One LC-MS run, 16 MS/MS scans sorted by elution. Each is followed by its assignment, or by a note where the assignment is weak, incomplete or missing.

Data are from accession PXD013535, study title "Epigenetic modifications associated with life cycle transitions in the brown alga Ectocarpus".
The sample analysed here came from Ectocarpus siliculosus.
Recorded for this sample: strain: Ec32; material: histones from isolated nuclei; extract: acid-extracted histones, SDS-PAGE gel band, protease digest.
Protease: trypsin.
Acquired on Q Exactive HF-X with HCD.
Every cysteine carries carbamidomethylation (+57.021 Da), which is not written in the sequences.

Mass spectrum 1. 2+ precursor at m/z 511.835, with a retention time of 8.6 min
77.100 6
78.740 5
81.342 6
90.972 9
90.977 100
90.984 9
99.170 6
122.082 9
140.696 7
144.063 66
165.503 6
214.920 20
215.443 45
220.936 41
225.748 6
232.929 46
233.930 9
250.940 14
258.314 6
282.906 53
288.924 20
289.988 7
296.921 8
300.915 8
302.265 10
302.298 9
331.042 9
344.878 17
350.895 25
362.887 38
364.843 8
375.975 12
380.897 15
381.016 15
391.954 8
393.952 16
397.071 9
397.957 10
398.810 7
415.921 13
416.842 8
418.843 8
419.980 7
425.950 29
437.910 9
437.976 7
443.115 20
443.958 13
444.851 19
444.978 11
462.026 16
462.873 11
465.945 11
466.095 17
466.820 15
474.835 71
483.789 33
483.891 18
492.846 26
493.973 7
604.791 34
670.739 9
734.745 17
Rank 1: no confident match

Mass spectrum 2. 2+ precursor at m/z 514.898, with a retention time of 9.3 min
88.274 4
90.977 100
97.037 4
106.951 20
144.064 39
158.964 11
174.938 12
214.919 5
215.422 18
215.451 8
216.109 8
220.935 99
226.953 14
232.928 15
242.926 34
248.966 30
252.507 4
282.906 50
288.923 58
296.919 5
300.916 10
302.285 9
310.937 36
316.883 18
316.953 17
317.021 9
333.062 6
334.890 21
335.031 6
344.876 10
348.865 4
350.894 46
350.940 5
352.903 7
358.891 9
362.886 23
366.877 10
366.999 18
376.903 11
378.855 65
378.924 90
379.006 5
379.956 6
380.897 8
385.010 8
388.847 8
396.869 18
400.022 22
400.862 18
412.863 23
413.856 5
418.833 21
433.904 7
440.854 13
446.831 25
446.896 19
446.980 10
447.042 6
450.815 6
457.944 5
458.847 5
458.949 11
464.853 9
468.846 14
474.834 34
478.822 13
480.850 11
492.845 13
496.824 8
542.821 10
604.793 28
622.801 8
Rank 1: not identified

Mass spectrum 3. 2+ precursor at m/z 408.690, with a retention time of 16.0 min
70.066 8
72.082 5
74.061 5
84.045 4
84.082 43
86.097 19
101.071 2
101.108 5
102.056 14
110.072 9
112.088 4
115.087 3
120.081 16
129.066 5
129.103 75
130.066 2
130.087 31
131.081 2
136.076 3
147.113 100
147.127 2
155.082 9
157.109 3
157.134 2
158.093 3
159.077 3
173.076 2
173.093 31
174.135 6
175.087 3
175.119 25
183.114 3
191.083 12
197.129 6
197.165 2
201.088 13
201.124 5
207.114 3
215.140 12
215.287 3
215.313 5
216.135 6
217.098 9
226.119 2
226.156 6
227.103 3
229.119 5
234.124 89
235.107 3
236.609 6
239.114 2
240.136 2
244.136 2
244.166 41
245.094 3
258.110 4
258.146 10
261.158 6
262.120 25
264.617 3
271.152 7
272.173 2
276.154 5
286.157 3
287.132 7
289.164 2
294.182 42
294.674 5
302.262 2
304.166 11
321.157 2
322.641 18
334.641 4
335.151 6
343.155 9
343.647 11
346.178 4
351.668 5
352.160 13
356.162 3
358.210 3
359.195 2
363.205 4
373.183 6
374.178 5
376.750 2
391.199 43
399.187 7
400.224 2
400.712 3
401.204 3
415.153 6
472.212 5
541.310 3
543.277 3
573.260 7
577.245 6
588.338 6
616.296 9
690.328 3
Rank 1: AEGAEDPK (possible, 45%)
Fragment annotation: 147.113 y(1), 129.103 y(1)-H2O, 84.082 immonium K-NH3, 244.166 y(2), 130.087 y(1)-NH3, 173.093 a(2), 102.056 immonium E, 201.088 b(2), 616.296 y(6), 70.066 immonium P, 226.156 y(2)-H2O, 101.108 immonium K, 258.110 b(3), 84.045 immonium E-H2O, 359.195 y(3)

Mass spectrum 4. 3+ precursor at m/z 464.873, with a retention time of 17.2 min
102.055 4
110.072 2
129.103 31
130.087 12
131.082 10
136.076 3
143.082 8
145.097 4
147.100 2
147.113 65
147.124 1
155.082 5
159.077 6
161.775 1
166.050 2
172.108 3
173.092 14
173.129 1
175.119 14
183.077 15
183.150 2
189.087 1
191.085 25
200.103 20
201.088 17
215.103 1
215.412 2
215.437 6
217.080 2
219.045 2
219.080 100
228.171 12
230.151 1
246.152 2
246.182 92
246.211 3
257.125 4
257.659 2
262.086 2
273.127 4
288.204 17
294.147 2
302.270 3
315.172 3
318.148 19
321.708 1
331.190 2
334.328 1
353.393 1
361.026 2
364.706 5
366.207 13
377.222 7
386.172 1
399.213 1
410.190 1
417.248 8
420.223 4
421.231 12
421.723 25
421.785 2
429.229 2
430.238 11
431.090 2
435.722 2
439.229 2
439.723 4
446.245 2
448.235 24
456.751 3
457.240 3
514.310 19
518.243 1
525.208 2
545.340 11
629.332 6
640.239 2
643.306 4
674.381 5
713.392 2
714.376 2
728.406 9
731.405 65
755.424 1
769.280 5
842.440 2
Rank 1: unknown

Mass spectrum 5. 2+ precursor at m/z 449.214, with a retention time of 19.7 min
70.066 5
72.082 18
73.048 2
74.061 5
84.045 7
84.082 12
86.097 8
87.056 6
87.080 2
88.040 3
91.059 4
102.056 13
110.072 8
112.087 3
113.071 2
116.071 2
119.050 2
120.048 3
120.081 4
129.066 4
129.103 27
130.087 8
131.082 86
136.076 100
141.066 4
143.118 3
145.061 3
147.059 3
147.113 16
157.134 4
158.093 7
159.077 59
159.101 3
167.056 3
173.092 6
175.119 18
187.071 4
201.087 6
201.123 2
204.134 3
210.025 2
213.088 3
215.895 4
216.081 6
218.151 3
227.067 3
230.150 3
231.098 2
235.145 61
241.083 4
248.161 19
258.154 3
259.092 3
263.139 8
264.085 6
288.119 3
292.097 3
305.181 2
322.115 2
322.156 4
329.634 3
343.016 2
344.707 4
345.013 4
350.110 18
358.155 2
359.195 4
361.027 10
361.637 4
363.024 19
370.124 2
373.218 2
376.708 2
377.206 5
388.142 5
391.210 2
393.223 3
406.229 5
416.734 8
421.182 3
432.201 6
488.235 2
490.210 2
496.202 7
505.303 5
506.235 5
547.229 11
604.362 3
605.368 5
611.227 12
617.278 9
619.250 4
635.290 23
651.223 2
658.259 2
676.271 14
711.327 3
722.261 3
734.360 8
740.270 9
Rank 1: YVEEETK (likely, 80%)
Fragment annotation: 136.076 immonium Y, 235.145 a(2), 129.103 y(1)-H2O, 635.290 y(5), 248.161 y(2), 72.082 immonium V, 147.113 y(1), 102.056 immonium E, 84.082 immonium K-NH3, 617.278 y(5)-H2O, 263.139 b(2), 734.360 y(6), 130.087 y(1)-NH3, 84.045 immonium E-H2O, 377.206 y(3), 74.061 immonium T, 359.195 y(3)-H2O, 230.150 y(2)-H2O, 488.235 y(4)-H2O
Probably co-isolated: SGM[Oxidation]VVTSAK (2+), giving 145.061 b(2), 218.151 y(2), 292.097 b(3), 305.181 y(3), 406.229 y(4), 505.303 y(5)

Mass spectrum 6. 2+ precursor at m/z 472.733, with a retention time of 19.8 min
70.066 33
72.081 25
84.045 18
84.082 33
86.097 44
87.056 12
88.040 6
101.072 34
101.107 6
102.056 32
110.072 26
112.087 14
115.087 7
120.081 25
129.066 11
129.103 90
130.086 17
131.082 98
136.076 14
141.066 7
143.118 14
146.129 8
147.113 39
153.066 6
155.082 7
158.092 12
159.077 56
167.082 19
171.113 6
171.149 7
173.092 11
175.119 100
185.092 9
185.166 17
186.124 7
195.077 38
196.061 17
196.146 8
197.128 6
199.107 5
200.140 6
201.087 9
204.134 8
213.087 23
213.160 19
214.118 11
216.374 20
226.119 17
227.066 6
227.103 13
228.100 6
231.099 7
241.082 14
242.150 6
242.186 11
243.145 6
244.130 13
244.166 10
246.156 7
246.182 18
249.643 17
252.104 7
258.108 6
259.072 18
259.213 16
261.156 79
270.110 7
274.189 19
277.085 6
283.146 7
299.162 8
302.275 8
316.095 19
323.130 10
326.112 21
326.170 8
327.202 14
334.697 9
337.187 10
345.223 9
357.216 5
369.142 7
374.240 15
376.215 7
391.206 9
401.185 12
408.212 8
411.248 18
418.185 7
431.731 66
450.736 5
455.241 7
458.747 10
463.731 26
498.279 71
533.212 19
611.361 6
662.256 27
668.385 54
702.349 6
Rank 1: EM[Oxidation]GISHVR (probable, 95%)
Mods: oxidation on M2; Intensity explained: 31%; Bonds covered: 7 of 7; Species: Ectocarpus siliculosus
Fragment annotation: 175.119 y(1), 498.279 y(4), 668.385 y(6), 86.097 immonium L/I, 102.056 a(1), 110.072 immonium H, 463.731 parent-H2O²⁺, 72.081 immonium V, 213.087 b(2)-CH4SO, 274.189 y(2), 316.095 b(3)-H2O, 411.248 y(3), 259.072 b(2)-H2O, 84.045 immonium E-H2O, 249.643 y(4)²⁺, 112.087 immonium R-NH3, 158.092 y(1)-NH3, 334.697 y(6)²⁺, 408.212 y(7)²⁺, 376.215 y(7)-CH4SO²⁺, 270.110 b(3)-CH4SO, 277.085 b(2), 611.361 y(5)

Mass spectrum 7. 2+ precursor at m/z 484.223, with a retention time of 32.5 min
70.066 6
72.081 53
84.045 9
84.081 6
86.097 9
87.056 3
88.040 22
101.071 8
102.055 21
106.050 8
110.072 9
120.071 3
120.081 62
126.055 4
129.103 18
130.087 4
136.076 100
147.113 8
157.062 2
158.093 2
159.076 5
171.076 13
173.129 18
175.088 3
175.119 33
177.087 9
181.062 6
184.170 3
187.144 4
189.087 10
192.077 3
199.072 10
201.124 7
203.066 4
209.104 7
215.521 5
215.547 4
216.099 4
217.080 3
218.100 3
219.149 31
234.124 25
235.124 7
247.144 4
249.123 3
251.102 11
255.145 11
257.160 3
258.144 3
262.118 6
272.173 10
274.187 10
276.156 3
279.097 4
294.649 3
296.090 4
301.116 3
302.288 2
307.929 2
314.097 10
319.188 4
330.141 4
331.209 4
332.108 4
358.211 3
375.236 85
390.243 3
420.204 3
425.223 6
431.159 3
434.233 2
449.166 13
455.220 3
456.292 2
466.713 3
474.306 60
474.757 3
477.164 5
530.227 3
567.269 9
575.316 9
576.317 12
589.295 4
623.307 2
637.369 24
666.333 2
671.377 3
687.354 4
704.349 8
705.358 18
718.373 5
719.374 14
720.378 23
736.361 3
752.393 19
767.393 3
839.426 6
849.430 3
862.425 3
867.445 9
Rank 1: unassigned
Some peaks fit a peptide that may have been co-isolated: ESDYVTVR (2+), giving 175.119 y(1), 217.080 b(2), 274.187 y(2), 332.108 b(3), 375.236 y(3), 474.306 y(4), 637.369 y(5), 752.393 y(6), 839.426 y(7)

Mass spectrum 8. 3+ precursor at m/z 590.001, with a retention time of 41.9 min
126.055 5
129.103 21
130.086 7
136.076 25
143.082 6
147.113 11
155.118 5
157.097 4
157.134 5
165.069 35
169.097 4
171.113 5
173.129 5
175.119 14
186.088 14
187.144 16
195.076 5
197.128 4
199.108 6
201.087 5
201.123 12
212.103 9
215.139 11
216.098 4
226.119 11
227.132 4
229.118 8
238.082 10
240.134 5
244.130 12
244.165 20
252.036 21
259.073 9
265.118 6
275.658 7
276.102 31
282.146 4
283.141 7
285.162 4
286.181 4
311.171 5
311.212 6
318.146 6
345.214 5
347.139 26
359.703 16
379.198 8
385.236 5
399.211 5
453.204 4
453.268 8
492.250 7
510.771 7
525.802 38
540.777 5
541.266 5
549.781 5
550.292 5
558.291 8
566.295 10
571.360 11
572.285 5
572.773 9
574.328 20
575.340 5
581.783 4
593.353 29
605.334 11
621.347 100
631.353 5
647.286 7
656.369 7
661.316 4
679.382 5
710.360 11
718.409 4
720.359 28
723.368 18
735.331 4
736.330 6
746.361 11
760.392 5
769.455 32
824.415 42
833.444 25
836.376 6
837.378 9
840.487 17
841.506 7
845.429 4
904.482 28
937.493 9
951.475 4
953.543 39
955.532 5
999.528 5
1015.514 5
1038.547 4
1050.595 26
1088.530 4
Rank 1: no peptide assigned
Some peaks fit a peptide that may have been co-isolated: AATITGETFAAK (2+), giving 143.082 b(2), 147.113 y(1), 244.130 b(3), 723.368 y(7), 824.415 y(8), 937.493 y(9), 1038.547 y(10)

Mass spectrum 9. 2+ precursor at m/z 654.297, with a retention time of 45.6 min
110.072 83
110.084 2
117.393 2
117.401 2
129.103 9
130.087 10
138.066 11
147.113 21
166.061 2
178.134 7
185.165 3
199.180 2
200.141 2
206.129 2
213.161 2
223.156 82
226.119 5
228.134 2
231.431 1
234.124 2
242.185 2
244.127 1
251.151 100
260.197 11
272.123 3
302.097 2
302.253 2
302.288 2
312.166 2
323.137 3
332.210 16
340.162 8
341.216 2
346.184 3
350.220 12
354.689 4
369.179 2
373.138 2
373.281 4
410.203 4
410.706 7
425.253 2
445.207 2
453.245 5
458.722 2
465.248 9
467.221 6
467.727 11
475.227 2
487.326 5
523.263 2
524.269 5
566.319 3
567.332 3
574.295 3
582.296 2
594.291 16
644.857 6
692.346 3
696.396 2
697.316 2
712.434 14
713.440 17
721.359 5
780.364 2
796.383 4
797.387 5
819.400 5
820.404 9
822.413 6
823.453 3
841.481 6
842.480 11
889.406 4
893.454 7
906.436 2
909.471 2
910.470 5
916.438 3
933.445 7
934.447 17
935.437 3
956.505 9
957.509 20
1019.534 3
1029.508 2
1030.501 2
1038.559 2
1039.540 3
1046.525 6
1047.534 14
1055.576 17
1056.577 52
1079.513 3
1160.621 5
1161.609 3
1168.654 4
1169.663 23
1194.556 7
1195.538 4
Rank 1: no reliable match
Some peaks fit a peptide that may have been co-isolated: HLVDEPQNLIK (2+), giving 147.113 y(1), 251.151 b(2), 260.197 y(2), 350.220 b(3), 373.281 y(3), 465.248 b(4), 487.326 y(4), 594.291 b(5), 712.434 y(6), 819.400 b(7), 841.481 y(7), 933.445 b(8), 956.505 y(8), 1046.525 b(9), 1055.576 y(9), 1168.654 y(10)

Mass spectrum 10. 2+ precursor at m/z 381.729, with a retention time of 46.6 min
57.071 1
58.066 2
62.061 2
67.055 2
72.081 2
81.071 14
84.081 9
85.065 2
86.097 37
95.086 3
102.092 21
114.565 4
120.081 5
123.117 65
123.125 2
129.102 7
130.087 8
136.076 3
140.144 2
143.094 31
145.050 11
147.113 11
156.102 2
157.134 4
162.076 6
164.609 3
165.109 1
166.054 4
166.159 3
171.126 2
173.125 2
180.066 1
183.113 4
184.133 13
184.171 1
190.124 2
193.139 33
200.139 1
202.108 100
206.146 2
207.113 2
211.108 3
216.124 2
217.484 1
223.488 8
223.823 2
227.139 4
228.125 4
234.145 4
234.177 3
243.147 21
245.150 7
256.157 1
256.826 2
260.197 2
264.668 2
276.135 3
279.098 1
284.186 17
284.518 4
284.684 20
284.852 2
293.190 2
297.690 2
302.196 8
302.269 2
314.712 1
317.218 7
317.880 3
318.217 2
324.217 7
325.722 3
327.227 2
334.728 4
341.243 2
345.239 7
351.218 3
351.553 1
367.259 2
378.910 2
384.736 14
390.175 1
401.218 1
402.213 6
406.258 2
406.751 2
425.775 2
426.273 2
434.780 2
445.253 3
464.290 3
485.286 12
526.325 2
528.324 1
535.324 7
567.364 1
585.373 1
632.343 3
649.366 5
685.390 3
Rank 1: LNAFGLK (probable, 90%)
Mods: none; Intensity explained: 16%; Bonds covered: 6 of 6; Species: Ectocarpus siliculosus
Fragment annotation: 86.097 immonium L/I, 147.113 y(1), 84.081 immonium K-NH3, 130.087 y(1)-NH3, 129.102 y(1)-H2O, 535.324 y(5), 317.218 y(3), 120.081 immonium F, 649.366 y(6), 464.290 y(4), 632.343 y(6)-NH3, 211.108 b(2)-NH3, 260.197 y(2), 200.139 a(2)

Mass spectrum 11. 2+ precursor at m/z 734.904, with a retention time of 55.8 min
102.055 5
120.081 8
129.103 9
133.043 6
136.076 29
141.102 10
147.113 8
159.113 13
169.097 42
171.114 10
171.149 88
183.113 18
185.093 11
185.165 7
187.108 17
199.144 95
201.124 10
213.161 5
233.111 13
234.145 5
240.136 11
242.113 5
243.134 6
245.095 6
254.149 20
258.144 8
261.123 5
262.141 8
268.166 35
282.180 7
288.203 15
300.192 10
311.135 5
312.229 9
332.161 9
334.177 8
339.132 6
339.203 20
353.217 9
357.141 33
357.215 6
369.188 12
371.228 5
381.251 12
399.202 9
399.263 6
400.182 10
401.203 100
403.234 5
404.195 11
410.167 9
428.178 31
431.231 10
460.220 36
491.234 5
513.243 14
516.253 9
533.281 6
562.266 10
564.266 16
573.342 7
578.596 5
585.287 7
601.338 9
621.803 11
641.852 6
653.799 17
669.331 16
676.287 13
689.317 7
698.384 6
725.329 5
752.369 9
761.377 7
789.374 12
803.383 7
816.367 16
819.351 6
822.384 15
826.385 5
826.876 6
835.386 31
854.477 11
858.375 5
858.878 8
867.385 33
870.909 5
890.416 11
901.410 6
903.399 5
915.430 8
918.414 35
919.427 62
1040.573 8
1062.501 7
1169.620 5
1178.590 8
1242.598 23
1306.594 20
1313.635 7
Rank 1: no peptide assigned
Some peaks fit a peptide that may have been co-isolated: VVISAPSGDAPM[Oxidation]FVM[Oxidation]GVNHDK (3+), giving 147.113 y(1), 199.144 b(2), 262.141 y(2), 312.229 b(3), 399.263 b(4), 513.243 y(4), 669.331 y(6), 816.367 y(7), 915.430 y(8), 1062.501 y(9), 1306.594 y(11)

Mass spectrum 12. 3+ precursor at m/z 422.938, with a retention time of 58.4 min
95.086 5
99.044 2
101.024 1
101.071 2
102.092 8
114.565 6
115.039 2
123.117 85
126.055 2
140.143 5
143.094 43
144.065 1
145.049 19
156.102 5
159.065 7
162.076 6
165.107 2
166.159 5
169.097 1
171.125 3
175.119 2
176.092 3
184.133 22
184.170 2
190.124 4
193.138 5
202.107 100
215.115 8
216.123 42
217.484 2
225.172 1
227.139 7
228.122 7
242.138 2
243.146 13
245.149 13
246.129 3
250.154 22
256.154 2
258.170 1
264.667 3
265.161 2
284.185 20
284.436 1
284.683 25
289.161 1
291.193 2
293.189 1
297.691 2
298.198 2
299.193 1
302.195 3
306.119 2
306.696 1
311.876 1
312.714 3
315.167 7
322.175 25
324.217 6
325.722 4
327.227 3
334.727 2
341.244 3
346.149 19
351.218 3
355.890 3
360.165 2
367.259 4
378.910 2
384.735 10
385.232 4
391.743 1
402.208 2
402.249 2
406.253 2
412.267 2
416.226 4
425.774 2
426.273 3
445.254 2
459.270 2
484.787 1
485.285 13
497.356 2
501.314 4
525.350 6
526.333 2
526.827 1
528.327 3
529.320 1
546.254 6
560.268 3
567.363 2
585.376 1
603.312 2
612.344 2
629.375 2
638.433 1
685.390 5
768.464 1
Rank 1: RVVGLLQVLNR (likely, 75%)
Fragment annotation: 525.350 b(5), 501.314 y(4), 412.267 b(4), 175.119 y(1), 497.356 a(5), 402.249 y(3), 629.375 y(5), 101.071 immonium Q, 612.344 y(5)-NH3, 638.433 b(6), 289.161 y(2)

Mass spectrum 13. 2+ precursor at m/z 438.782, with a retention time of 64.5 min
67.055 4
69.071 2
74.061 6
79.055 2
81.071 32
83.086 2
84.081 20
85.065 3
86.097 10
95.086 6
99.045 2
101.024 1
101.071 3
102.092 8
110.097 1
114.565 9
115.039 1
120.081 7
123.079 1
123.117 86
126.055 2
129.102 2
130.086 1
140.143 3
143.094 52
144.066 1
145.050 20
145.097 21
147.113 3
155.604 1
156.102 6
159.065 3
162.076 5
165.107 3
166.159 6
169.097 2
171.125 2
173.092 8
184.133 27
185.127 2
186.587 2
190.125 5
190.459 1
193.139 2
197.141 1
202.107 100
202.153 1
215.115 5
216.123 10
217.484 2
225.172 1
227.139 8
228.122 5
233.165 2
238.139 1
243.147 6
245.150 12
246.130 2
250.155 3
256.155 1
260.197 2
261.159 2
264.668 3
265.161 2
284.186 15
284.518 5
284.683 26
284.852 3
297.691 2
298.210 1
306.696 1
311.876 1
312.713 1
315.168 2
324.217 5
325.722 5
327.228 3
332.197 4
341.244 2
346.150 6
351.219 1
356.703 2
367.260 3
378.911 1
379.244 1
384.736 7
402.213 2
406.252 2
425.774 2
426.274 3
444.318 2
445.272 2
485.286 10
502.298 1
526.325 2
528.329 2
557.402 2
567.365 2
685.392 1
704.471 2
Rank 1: no reliable match

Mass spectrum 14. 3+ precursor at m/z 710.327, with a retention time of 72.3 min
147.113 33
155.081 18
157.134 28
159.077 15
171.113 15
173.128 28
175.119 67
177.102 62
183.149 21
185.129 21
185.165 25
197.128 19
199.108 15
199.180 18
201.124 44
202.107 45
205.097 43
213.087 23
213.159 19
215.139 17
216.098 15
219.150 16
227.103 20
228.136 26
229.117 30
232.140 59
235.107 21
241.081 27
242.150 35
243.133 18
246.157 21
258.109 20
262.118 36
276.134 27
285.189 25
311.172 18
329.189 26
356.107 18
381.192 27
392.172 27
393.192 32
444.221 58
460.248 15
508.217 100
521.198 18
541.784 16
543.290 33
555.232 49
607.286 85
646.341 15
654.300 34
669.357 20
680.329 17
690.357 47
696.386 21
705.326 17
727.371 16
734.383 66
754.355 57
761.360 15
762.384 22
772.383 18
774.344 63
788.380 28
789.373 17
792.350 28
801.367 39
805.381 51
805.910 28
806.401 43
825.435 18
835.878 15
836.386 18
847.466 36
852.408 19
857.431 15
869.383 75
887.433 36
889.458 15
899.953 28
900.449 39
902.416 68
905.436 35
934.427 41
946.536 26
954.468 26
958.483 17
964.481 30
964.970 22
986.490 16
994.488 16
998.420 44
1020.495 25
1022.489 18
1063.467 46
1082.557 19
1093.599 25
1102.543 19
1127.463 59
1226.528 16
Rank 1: none found
Some peaks fit a peptide that may have been co-isolated: ALGM[Oxidation]STGASLVEEDFVDM[Oxidation]AR (3+), giving 175.119 y(1), 185.129 b(2), 242.150 b(3), 246.157 y(2), 393.192 y(3), 508.217 y(4), 607.286 y(5), 705.326 b(8), 754.355 y(6), 869.383 y(7), 905.436 b(10), 998.420 y(8), 1127.463 y(9), 1226.528 y(10)

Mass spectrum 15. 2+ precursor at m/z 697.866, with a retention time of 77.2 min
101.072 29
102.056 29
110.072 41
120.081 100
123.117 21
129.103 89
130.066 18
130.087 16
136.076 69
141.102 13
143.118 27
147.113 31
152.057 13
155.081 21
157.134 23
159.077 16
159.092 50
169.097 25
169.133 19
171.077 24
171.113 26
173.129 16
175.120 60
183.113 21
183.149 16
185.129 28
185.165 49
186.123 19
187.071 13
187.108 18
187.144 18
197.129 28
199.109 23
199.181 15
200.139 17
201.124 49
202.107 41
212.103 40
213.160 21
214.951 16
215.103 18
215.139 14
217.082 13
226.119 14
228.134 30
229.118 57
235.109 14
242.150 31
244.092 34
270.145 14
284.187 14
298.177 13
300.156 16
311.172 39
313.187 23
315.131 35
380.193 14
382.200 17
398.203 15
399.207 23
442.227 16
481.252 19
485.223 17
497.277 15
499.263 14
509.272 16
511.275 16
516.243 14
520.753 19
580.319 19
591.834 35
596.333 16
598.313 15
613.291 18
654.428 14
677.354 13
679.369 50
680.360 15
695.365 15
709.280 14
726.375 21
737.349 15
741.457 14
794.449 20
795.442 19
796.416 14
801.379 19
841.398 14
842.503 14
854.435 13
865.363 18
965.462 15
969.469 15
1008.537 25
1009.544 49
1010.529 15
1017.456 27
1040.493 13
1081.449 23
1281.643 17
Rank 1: unidentified

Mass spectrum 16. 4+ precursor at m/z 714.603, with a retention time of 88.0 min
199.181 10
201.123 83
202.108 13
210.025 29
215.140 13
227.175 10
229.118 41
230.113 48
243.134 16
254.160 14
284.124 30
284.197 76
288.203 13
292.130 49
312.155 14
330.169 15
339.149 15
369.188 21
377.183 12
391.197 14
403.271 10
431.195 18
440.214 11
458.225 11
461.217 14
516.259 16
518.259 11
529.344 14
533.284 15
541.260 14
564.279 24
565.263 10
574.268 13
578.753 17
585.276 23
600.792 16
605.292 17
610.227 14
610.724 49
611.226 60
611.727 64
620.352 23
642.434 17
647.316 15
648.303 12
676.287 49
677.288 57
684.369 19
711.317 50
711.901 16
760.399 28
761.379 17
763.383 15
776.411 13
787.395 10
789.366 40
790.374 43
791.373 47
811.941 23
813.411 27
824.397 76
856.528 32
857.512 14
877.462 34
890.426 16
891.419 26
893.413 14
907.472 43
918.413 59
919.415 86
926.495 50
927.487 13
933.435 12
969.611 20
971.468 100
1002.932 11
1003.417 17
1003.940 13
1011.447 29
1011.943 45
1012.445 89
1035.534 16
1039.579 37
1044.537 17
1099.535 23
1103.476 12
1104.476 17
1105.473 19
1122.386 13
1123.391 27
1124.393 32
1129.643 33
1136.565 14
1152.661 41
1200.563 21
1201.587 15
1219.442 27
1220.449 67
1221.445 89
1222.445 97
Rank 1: none found
Some peaks fit a peptide that may have been co-isolated: SGFVMAEGGGVLILESLEHAK (3+), giving 292.130 b(3), 391.197 b(4), 684.369 y(6), 813.411 y(7), 926.495 y(8), 1039.579 y(9), 1152.661 y(10)